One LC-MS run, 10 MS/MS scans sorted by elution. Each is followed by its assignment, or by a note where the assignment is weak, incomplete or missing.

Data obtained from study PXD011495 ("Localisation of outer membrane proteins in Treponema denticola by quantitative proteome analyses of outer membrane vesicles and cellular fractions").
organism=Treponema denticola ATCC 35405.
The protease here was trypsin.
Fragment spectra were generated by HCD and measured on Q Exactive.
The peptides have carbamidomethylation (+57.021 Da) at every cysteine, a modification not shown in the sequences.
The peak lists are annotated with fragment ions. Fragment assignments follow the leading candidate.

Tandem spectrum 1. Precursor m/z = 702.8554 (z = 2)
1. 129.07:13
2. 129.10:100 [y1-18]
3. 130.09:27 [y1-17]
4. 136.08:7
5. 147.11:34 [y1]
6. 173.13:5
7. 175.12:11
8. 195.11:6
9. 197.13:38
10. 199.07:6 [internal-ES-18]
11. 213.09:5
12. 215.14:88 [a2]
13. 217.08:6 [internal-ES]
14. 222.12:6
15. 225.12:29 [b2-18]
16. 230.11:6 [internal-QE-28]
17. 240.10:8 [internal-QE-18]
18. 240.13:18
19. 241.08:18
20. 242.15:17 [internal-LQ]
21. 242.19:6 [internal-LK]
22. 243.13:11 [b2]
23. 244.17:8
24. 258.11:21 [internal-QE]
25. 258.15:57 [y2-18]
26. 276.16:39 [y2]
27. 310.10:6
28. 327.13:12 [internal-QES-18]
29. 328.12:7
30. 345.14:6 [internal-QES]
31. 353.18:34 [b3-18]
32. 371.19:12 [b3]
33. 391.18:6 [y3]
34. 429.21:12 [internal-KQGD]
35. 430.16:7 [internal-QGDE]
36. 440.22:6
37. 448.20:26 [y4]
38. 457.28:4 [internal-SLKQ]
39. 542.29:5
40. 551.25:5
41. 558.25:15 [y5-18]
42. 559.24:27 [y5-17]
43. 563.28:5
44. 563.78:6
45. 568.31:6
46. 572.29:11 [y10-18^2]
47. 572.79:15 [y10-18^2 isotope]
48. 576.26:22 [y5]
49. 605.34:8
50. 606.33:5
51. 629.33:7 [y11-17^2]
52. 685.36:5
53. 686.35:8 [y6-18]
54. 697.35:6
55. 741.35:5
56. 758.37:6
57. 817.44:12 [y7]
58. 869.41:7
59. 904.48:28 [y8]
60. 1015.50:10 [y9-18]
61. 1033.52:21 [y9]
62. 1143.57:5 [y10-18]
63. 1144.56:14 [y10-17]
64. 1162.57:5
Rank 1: ELQESLKQGDEK at M+1
Conf.: 0.99
Formula: C58H98N16O24; Order not shown by the fragments: E1-L2, L6-K7

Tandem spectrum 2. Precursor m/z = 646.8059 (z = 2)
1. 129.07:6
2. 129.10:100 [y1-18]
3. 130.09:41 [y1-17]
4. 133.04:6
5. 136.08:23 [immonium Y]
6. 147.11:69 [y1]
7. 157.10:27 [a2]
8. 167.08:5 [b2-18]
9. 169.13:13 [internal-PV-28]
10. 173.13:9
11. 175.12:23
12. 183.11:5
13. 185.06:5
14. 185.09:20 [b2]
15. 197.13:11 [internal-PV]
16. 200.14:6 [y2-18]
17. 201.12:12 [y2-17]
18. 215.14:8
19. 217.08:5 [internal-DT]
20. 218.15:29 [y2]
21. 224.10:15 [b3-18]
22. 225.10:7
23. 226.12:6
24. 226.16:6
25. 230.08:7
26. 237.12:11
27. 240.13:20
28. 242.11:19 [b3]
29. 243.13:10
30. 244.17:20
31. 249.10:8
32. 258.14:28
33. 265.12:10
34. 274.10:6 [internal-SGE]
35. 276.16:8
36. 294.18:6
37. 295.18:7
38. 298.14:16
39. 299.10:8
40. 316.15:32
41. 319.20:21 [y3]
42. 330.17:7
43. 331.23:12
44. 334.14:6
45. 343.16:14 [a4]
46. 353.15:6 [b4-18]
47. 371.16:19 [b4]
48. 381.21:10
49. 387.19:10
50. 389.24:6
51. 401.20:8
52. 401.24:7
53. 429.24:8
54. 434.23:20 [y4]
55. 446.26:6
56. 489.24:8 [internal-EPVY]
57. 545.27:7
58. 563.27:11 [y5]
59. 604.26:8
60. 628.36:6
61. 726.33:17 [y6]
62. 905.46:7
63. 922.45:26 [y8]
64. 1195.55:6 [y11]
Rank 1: PSGEPVYEDTAK
Conf.: 0.99
Formula: C56H85N13O22; Error: +3.1 ppm; Order not shown by the fragments: P5-V6

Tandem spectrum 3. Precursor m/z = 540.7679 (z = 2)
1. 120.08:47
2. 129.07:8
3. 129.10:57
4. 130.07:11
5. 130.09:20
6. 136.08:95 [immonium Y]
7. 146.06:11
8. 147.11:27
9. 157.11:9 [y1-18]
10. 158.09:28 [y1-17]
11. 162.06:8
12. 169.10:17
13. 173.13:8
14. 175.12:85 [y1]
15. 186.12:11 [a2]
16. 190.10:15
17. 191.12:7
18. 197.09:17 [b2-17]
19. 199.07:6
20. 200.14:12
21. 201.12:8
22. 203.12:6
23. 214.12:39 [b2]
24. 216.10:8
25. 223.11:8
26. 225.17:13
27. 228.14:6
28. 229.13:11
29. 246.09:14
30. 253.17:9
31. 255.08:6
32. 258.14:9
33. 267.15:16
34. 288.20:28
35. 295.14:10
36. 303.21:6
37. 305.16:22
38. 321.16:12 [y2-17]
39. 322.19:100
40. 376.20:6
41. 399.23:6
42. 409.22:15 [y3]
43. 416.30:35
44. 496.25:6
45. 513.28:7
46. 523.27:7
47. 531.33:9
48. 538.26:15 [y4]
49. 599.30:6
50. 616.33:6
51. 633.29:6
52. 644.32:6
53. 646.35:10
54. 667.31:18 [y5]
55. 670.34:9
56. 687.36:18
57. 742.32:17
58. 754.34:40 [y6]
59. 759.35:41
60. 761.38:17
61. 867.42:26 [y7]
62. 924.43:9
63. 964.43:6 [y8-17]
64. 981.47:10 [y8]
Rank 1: VNLSEEAYR
Conf.: 0.99
Formula: C46H73N13O17; Error: -3.2 ppm; Order not shown by the fragments: A7-Y8

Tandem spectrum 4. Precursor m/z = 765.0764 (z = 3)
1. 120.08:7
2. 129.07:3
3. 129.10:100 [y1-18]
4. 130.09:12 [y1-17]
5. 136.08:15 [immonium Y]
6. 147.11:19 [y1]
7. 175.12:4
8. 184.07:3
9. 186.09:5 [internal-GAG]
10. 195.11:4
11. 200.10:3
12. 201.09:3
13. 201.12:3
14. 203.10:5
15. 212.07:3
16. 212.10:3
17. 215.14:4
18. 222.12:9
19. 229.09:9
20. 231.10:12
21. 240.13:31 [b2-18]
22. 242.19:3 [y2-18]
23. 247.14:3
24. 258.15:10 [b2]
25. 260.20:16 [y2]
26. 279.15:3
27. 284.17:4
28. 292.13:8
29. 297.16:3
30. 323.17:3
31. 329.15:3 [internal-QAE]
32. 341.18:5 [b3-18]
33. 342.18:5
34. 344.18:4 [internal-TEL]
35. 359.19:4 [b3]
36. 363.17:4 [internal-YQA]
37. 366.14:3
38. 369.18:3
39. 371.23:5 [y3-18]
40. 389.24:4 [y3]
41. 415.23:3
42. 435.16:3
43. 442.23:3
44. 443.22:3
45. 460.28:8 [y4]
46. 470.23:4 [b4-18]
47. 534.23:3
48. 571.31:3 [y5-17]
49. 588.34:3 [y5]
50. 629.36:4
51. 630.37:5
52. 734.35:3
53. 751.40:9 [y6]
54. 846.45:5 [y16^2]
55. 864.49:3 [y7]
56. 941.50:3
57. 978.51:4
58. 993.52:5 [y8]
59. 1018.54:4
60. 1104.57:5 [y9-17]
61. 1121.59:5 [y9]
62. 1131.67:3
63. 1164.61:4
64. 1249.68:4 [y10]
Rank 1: EKTELSGAGGIKQEIYQAELK at M+1
Conf.: 0.99
Formula: C100H166N26O35; Order not shown by the fragments: E1-K2, E4-L5, S6-I11

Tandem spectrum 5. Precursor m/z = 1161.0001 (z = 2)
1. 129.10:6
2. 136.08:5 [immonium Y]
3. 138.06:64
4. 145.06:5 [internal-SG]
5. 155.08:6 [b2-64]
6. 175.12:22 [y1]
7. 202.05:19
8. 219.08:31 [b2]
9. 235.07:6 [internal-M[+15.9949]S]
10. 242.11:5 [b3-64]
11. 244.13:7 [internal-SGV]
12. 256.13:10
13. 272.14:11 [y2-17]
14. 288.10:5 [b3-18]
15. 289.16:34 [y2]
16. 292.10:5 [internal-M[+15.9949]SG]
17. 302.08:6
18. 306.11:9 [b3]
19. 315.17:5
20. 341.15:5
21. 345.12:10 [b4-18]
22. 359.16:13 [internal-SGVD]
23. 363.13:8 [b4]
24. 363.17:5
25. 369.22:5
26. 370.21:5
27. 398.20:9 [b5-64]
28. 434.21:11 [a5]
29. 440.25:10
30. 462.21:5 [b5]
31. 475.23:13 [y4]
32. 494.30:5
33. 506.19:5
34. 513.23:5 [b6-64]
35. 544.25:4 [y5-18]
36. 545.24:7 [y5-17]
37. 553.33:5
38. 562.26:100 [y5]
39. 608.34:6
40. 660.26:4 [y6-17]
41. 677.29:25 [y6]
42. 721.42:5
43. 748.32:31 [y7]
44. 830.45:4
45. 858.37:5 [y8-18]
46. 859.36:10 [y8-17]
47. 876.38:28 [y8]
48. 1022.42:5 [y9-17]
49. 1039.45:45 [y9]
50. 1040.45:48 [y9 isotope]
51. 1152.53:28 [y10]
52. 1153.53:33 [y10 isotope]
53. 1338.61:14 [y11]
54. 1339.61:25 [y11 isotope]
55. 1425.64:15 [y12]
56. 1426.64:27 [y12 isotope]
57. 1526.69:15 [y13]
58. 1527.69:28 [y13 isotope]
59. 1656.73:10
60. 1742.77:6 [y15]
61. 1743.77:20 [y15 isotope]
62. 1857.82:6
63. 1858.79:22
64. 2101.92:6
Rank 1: AM[+15.9949]SGVDSETSWLYQADSGENR at M+2
Conf.: 0.99
Formula: C95H143N27O39S; Order not shown by the fragments: A1-M2, S7-E8, G18-E19

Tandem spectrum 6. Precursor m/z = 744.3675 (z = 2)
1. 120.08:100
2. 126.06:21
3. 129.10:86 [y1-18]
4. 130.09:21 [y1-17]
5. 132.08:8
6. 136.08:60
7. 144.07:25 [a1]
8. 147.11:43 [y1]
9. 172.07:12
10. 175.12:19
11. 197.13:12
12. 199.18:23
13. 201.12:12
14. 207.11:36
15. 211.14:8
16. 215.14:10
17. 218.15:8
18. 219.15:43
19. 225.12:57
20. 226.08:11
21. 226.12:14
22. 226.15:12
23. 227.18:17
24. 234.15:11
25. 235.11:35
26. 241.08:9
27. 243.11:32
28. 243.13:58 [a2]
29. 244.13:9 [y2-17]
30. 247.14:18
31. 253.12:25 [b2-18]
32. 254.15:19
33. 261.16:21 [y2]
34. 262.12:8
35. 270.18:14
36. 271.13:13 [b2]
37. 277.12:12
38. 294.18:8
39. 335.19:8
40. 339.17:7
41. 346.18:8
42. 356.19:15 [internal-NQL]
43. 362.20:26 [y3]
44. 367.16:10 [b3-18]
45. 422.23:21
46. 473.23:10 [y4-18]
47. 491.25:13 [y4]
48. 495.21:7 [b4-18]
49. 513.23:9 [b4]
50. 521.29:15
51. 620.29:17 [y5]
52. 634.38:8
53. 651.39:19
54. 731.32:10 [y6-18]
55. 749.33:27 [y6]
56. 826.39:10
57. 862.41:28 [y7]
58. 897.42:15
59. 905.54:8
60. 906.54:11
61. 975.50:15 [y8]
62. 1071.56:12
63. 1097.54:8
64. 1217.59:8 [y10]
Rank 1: [+42.0106]-EVNQLIEEETNK
Conf.: 0.75
Alternative assignments: other 0.25

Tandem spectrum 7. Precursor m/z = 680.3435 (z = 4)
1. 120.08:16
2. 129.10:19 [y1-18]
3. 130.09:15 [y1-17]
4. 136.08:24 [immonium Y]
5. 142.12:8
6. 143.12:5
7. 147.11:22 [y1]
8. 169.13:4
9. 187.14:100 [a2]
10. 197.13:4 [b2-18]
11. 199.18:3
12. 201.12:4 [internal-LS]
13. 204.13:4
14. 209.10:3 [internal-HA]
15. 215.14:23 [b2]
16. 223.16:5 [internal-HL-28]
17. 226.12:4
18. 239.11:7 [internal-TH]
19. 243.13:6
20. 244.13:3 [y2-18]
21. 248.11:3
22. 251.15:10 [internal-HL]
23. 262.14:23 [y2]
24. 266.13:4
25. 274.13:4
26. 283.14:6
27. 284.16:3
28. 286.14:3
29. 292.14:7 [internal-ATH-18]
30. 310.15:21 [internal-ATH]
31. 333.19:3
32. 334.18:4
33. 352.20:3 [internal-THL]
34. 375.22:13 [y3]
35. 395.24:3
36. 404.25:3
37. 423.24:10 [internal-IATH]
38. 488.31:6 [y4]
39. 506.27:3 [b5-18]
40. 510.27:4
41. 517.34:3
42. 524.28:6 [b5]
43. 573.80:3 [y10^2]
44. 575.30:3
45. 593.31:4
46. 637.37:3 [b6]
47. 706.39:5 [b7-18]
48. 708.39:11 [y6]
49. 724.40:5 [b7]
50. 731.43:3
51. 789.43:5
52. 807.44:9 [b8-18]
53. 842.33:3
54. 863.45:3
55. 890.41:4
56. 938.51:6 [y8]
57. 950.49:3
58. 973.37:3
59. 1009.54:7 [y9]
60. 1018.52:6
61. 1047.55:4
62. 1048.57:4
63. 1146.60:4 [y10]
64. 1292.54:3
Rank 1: TIATHLSTLSNDSTEHAMVGYILDK at M+1
Conf.: 0.99
Formula: C117H189N31O41S; Order not shown by the fragments: T1-I2, A3-H5, T8-E15, M18-V19, G20-Y21

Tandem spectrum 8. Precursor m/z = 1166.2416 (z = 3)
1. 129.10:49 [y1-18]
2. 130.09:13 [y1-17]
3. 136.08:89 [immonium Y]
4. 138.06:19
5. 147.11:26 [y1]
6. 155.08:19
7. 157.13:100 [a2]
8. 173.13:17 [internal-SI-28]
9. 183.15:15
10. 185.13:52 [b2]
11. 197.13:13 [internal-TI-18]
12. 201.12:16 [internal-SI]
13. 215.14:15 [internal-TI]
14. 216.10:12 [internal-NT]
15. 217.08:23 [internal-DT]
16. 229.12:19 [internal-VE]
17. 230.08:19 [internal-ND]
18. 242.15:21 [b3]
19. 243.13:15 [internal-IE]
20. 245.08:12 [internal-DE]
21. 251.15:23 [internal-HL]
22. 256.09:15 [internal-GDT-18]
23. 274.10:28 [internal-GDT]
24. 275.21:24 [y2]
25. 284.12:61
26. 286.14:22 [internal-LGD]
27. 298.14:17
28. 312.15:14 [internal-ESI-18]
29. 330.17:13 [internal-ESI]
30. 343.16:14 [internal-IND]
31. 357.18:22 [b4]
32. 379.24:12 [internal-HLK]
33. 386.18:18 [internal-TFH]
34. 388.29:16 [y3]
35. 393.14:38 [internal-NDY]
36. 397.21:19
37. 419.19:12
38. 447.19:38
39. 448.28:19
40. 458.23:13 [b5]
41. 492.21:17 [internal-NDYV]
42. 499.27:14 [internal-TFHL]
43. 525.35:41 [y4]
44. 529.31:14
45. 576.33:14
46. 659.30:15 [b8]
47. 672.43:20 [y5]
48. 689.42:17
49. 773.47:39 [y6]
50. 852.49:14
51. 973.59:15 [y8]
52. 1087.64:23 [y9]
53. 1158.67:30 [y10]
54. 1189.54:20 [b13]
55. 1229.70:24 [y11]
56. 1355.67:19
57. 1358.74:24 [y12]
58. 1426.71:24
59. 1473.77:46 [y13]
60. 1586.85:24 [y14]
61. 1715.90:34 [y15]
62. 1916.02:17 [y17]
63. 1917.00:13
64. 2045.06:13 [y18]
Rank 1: ALGDTGGSSTINDYVESIEIDEAANTVTFHLKK at M+1
Conf.: 0.95
Formula: C151H239N39O56; Order not shown by the fragments: A1-L2, G6-S8, S9-D13, Y14-V15, S17-I18, T26-V27

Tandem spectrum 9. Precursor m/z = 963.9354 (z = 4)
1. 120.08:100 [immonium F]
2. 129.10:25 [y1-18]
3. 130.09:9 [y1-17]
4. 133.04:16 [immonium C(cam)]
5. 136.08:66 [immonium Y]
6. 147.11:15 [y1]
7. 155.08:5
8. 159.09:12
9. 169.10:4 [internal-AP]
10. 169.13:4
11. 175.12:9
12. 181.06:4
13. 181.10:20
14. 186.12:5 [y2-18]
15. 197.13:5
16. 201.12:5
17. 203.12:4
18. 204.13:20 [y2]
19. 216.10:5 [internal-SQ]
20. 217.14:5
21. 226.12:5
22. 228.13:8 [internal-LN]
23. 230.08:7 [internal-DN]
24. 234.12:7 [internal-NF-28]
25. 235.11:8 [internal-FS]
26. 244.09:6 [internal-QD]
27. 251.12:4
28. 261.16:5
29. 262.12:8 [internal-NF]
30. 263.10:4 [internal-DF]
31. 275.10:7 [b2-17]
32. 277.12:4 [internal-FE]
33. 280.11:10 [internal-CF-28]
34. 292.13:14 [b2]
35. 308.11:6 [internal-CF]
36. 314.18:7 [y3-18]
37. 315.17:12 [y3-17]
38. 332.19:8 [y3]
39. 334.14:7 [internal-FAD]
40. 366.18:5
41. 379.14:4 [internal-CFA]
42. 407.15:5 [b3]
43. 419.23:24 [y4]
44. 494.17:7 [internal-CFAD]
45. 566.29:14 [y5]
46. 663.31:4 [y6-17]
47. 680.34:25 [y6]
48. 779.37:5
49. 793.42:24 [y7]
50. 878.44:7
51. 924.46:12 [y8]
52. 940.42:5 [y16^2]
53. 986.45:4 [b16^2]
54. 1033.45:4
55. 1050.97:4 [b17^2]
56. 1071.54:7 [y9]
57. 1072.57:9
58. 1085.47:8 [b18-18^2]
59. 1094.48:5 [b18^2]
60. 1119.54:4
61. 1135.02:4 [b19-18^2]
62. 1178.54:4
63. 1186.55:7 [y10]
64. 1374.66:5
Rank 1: YQDNFENAPEEHRELVESVCFADFMLNFSQGK at M+2
Conf.: 0.90
Formula: C169H244N44O56S2; Order not shown by the fragments: Y1-Q2, N4-V16, V19-A22

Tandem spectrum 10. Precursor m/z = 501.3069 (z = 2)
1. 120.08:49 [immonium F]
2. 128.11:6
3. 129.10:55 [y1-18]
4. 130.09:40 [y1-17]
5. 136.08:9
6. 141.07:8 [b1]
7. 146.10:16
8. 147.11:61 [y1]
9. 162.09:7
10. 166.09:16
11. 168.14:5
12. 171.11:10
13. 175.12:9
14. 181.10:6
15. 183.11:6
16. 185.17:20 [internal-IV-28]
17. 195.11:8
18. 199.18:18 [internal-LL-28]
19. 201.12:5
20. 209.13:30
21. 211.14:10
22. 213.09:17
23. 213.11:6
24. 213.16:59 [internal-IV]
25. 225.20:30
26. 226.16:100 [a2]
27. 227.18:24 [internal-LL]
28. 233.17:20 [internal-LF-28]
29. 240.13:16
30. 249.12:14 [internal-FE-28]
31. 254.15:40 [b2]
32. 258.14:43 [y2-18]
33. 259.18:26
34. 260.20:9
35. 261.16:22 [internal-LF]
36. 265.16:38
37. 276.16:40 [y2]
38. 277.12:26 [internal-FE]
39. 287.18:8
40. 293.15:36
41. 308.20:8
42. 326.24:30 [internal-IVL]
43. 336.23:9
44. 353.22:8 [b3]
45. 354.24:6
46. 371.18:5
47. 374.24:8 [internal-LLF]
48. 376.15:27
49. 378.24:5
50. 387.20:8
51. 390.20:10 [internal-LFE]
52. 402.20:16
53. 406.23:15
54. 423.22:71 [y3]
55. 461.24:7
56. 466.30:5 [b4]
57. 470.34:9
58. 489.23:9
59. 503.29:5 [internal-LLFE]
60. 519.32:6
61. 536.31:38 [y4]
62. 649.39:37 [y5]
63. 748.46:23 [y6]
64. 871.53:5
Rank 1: [+26.0157]-NIVLLFEK
Conf.: 0.90
Error: +3.5 ppm; Order not shown by the fragments: none